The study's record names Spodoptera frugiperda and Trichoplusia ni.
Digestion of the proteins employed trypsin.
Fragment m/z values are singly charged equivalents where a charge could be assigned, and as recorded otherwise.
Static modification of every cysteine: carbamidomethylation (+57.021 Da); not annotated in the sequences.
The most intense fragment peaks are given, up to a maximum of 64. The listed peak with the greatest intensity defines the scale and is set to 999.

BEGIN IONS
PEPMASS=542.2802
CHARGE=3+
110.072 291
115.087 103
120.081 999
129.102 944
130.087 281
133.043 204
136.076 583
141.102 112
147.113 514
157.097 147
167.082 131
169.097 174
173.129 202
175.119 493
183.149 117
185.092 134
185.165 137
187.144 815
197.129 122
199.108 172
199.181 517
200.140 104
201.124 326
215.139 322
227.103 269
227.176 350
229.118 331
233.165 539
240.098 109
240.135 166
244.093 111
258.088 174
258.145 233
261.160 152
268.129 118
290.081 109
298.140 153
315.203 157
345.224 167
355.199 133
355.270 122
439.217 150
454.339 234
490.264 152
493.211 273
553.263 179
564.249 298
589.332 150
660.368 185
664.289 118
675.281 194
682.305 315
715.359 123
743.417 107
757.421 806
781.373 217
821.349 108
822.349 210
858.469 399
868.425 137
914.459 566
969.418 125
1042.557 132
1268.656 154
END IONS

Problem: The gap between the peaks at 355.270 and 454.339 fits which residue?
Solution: That is a gap of 99.069, so it matches valine (V) (residue mass 99.068).

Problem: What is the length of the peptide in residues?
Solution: Its length is 13 residues.

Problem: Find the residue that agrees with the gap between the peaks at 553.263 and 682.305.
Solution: The residue mass of glutamate (E) is 129.043, which matches the gap of 129.042.

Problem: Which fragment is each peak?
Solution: y1 +K = 147.113, y3 +YE = 439.217, y4 +N = 553.263, y5 +E = 682.305, y6 +V = 781.373, b3 +KLI = 355.270, b4 +V = 454.339, b6 +CE = 743.417, y1-H2O = 129.102, y1-NH3 = 130.087, y2-H2O = 258.145, y4-H2O(2+) = 268.129, y5-H2O = 664.289, Imm-C(cam) = 133.043, Imm-Y = 136.076

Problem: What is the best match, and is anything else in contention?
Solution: KLIVCETVENYEK
Estimated probability: 99%

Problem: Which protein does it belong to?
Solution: SFRICE_005169 (SFRICE_005169, A0A2H1VSE6, Spodoptera frugiperda), residues 773 to 785 (other genes whose proteins hold it: 1).

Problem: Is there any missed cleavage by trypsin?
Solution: n = 1; after K1.

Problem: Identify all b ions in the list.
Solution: b3, b4 and b6.